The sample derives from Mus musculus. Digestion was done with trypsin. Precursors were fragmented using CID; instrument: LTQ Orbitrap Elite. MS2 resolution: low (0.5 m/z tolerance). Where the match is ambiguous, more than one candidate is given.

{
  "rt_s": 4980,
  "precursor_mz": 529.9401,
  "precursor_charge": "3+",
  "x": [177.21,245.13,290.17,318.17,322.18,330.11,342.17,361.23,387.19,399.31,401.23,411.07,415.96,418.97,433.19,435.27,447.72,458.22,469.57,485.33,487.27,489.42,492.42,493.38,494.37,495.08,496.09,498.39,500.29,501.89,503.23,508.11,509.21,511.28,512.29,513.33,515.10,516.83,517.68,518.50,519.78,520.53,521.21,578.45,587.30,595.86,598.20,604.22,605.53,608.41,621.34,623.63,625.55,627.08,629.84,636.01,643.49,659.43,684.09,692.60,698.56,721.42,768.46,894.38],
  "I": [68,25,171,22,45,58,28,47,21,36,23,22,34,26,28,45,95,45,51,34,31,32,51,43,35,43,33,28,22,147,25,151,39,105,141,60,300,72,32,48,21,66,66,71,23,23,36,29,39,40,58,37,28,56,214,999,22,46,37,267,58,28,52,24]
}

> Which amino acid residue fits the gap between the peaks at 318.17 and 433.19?
Between the peaks lies a gap of 115.02, matching aspartate (D), for which the residue mass is 115.03.

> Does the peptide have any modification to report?
Yes; carbamidomethylation on the N-terminus.

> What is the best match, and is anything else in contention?
(+57.02)-FLDTAFDLDAFKK
Match confidence: 85%

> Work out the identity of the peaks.
mz,ion
608.41,y5
636.01,y11 2+
692.60,y12 2+
318.17,b2
433.19,b3
290.17,a2

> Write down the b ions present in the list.
b2 and b3.